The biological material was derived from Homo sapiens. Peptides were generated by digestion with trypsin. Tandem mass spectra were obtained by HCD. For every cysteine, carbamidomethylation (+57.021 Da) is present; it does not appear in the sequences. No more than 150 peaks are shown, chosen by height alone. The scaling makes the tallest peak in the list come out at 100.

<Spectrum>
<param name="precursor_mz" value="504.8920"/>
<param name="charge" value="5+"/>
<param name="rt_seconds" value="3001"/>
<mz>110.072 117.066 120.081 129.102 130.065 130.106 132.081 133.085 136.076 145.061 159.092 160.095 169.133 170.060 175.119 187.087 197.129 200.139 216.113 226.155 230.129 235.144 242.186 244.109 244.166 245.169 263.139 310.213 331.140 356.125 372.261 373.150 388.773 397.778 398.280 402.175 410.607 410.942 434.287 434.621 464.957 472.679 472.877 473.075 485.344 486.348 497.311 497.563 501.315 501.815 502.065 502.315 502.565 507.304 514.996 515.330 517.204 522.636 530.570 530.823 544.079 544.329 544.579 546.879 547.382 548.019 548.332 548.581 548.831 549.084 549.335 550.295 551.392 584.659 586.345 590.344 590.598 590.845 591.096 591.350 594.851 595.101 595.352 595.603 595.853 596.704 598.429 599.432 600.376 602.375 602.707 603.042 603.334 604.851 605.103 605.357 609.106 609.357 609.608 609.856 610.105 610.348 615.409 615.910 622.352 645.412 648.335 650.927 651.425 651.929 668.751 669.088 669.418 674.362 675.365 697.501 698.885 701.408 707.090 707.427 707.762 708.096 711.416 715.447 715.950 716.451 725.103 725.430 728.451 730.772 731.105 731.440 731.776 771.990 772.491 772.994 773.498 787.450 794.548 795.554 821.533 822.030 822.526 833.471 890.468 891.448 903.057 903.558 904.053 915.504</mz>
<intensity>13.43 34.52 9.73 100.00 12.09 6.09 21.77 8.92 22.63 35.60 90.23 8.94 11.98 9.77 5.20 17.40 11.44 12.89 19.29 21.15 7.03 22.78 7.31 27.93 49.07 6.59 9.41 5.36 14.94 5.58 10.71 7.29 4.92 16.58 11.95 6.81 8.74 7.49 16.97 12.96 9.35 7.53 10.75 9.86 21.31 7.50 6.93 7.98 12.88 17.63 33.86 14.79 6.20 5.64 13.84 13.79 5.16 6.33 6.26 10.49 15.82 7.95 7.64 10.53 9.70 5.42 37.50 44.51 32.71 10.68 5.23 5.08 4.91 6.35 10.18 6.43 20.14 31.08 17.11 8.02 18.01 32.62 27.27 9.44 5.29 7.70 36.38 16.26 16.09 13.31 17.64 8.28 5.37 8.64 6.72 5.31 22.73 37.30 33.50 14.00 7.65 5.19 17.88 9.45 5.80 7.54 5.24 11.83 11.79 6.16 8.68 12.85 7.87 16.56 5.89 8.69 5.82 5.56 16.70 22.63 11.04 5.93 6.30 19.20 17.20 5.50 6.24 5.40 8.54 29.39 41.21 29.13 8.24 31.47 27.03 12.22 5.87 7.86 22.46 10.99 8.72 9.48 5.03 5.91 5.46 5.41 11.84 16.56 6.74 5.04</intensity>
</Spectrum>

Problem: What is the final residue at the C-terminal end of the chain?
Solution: It is lysine (K).

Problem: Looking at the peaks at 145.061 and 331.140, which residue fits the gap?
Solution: The step is 186.079; tryptophan (W) has residue mass 186.079 and matches it.

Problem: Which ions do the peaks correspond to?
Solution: [(244.166, "y2 +PK"), (372.261, "y3 +K"), (485.344, "y4 +L"), (598.429, "y5 +I"), (697.501, "y6 +V"), (794.548, "y7 +P"), (397.778, "y7^2"), (546.879, "y10^2 +GLK"), (615.409, "y11^2 +H"), (410.607, "y11^3"), (650.927, "y12^2 +A"), (434.287, "y12^3"), (715.447, "y13^2 +E"), (771.990, "y14^2 +L"), (514.996, "y14^3"), (548.019, "y15^3 +V"), (903.057, "y16^2 +Y"), (602.375, "y16^3"), (668.751, "y18^3 +AK"), (707.090, "y19^3 +D"), (730.772, "y20^3 +A"), (145.061, "b2 +SG"), (331.140, "b3 +W"), (402.175, "b4 +A"), (517.204, "b5 +D"), (129.102, "y1-H2O"), (226.155, "y2-H2O"), (117.066, "a2"), (310.213, "internal-PVI"), (373.150, "internal-WAD"), (551.392, "internal-PVILK"), (110.072, "immonium H"), (136.076, "immonium Y"), (159.092, "immonium W"), (130.106, "y1-H2O isotope"), (160.095, "immonium W isotope"), (245.169, "y2 isotope"), (398.280, "y7^2 isotope"), (410.942, "y11^3 isotope"), (434.621, "y12^3 isotope"), (486.348, "y4 isotope"), (515.330, "y14^3 isotope"), (547.382, "y10^2 isotope"), (599.432, "y5 isotope"), (602.707, "y16^3 isotope"), (603.042, "y16^3 2nd isotope"), (615.910, "y11^2 isotope"), (651.425, "y12^2 isotope"), (651.929, "y12^2 2nd isotope"), (669.088, "y18^3 isotope"), (669.418, "y18^3 2nd isotope"), (707.427, "y19^3 isotope"), (707.762, "y19^3 2nd isotope"), (708.096, "y19^3 3rd isotope"), (715.950, "y13^2 isotope"), (716.451, "y13^2 2nd isotope"), (731.105, "y20^3 isotope"), (731.440, "y20^3 2nd isotope"), (731.776, "y20^3 3rd isotope"), (772.491, "y14^2 isotope"), (772.994, "y14^2 2nd isotope"), (773.498, "y14^2 3rd isotope"), (795.554, "y7 isotope"), (903.558, "y16^2 isotope"), (904.053, "y16^2 2nd isotope")]

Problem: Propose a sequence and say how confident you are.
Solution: SGWADAKYVLEAHGLKPVILKPK [secure]

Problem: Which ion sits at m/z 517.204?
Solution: Ion: b5. m/z: 517.204. Corresponds to the first 5 residues (SGWAD), charge 1+.